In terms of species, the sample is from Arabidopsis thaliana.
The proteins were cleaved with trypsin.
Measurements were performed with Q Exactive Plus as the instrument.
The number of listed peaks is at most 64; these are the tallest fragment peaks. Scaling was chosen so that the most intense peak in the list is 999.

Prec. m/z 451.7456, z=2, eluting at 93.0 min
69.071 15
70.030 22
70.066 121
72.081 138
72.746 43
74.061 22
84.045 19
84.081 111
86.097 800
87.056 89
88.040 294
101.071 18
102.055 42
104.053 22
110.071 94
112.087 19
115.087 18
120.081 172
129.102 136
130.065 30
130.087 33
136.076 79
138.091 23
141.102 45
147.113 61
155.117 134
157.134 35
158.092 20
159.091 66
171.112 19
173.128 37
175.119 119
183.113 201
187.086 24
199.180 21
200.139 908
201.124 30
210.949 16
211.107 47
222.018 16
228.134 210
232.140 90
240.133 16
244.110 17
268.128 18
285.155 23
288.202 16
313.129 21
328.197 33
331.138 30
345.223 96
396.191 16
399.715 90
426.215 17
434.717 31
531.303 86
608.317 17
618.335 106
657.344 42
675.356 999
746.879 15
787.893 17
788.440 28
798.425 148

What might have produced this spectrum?
NLGSWLGR (99%)

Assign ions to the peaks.
L/I immonium 86.10 | a1 87.06 | R-NH3 immonium 112.09 | y1-NH3 158.09 | W immonium 159.09 | int LG 171.11 | y1 175.12 | a2 200.14 | b2-NH3 211.11 | b2 228.13 | y2 232.14 | b3-NH3 268.13 | b3 285.16 | int GSW-H2O 313.13 | y3-NH3 328.20 | int GSW 331.14 | y3 345.22 | y4 531.30 | y5 618.34 | y6-H2O 657.34 | y6 675.36 | y7 788.44